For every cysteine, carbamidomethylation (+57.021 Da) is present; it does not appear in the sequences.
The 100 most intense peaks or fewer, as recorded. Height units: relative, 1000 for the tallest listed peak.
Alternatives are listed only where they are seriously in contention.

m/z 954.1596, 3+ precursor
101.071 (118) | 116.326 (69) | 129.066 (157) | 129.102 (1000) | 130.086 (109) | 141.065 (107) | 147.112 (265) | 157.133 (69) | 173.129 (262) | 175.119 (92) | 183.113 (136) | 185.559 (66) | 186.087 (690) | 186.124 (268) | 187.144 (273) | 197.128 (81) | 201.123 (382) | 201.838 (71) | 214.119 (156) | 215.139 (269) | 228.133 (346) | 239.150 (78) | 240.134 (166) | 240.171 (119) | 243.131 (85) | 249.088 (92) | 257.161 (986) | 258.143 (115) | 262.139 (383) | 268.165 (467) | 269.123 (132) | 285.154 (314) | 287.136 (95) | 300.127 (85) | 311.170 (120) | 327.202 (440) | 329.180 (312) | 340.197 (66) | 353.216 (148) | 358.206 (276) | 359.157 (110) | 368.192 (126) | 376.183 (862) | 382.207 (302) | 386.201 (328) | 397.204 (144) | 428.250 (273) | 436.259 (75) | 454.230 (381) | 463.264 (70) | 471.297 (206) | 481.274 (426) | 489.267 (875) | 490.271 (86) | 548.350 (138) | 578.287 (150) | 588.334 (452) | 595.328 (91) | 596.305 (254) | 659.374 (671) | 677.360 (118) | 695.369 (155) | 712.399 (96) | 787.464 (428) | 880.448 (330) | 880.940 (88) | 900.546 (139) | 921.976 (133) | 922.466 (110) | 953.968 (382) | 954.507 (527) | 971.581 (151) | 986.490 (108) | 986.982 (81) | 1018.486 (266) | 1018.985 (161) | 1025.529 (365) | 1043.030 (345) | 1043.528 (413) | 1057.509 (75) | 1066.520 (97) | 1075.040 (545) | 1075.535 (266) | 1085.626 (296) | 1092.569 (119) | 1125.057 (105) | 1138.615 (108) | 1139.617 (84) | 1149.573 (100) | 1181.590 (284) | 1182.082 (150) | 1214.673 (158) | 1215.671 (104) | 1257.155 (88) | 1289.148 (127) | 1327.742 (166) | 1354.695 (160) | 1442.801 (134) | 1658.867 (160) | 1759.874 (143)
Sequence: GAGVTLNVLEM(ox)TSEDLENALKAVINDK 0.99
Modifications: oxidation on M11 | Theoretical neutral mass: 2859.4536 Da | Precursor error: +1.2 ppm | Explained intensity: 75% | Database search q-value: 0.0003 | Neutral mass: 2859.457 Da | Order taken from the database: G1-A2, N7-V8, E10-M11, S13-E14
Fragment ions: y1 = 147.112, y2 = 262.139, y3 = 376.183, y4 = 489.267, y5 = 588.334, y6 = 659.374, y7 = 787.464, y8 = 900.546, y9 = 971.581, y10 = 1085.626, y11 = 1214.673, y12 = 1327.742, y13 = 1442.801, y15 = 1658.867, y16 = 1759.874, y16(2+) = 880.448, y18(2+) = 1018.486, y19(2+) = 1075.040, y21(2+) = 1181.590, b2 = 129.066, b3 = 186.087, b4 = 285.154, b5 = 386.201, b8 = 712.399, y1-18 = 129.102, y1-17 = 130.086, y3-17 = 359.157, y18-64(2+) = 986.490, y19-64(2+) = 1043.030, y19-17(2+) = 1066.520, b5-18 = 368.192, b6-18 = 481.274, b7-18 = 595.328, b7-17 = 596.305, b8-17 = 695.369, a2 = 101.071, a4 = 257.161, a5 = 358.206, internal-VT-28 = 173.129, internal-VT-18 = 183.113, internal-NV-28 = 186.124, internal-TL-28 = 187.144, internal-TL-18 = 197.128, internal-VT = 201.123, internal-NV = 214.119, internal-TL = 215.139, internal-LN = 228.133, internal-GVT-18 = 240.134, internal-LE = 243.131, internal-M(ox)T = 249.088, internal-GVT = 258.143, internal-TLN-18 = 311.170, internal-LNV = 327.202, internal-TLN = 329.180, internal-VTLN = 428.250, y4 M+1 = 490.271, y18(2+) M+1 = 1018.985, y19-64(2+) M+1 = 1043.528, y19(2+) M+1 = 1075.535, y21(2+) M+1 = 1182.082, y11 M+1 = 1215.671

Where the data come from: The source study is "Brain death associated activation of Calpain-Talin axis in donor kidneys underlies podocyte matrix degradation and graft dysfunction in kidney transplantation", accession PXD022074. The sample analysed here came from Homo sapiens. The sample: run type: fraction series; material: kidney cortex biopsy, pooled; fraction: gel slice 12. Enzymatic digestion was performed using trypsin. The instrument used was Q Exactive HF.